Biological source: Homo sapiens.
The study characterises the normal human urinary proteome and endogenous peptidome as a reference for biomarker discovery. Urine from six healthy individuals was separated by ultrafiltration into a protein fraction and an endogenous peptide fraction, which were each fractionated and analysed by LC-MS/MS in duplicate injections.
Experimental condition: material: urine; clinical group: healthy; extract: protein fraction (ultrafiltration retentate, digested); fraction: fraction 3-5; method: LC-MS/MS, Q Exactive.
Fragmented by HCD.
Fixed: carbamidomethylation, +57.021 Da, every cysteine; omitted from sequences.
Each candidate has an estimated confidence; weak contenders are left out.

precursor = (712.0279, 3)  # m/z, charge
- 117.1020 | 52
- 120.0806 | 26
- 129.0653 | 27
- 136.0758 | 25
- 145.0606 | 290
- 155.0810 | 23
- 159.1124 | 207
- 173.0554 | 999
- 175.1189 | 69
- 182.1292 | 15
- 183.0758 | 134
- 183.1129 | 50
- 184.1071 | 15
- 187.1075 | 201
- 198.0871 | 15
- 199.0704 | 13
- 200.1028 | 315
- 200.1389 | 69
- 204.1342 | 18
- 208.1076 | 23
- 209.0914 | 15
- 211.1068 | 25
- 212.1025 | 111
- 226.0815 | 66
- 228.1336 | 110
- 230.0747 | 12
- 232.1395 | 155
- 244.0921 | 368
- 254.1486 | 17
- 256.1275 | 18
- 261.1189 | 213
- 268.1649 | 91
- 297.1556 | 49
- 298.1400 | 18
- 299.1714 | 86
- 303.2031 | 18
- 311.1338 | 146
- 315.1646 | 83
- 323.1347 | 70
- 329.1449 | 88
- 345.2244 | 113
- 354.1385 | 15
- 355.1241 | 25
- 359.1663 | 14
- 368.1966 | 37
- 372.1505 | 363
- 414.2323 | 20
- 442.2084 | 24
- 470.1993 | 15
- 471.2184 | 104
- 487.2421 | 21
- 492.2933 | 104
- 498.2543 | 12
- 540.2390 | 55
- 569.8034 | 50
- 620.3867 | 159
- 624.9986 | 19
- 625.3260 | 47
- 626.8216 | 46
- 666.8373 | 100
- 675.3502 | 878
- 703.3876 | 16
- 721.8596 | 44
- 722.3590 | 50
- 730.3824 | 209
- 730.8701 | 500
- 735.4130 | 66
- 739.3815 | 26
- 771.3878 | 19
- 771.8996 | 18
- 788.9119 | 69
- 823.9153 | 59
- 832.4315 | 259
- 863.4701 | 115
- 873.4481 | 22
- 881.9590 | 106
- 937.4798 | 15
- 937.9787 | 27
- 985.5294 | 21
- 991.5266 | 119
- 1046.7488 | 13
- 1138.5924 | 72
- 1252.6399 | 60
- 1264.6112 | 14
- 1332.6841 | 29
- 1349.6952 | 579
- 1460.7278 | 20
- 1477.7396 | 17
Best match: [+43.0058]-EAQVSVQPNFQQDKFLGR - 99%
Modified residues: carbamylation on the N-terminus; Chemical formula: C93H144N28O30; Theoretical neutral mass: 2133.0603 Da; Bonds covered: 17 of 17; Species: Homo sapiens; Residues the ladder does not order: none
Fragment annotation:
120.0806 immonium F
145.0606 a1
159.1124 VS-CO internal
173.0554 b1
175.1189 y1
184.1071 PN-CO internal
187.1075 VS internal
200.1028 AQ internal
200.1389 QV-CO internal
212.1025 PN internal
226.0815 b2-H2O
228.1336 QV internal
232.1395 y2
244.0921 b2
297.1556 QVS-H2O internal
299.1714 AQV internal
315.1646 QVS internal
345.2244 y3
354.1385 b3-H2O
355.1241 b3-NH3
372.1505 b3
414.2323 QVSV internal
471.2184 b4
492.2933 y4
540.2390 b5-H2O
569.8034 y9^2
620.3867 y5
626.8216 y10^2
666.8373 y11-NH3^2
675.3502 y11^2
730.3824 y12-H2O^2
730.8701 y12-NH3^2
735.4130 y6
739.3815 y12^2
788.9119 y13^2
823.9153 y14-NH3^2
832.4315 y14^2
863.4701 y7
873.4481 y15-NH3^2
881.9590 y15^2
937.4798 y16-NH3^2
937.9787 y16-NH3^2 isotope
991.5266 y8
1138.5924 y9
1252.6399 y10
1349.6952 y11
1460.7278 y12-NH3
1477.7396 y12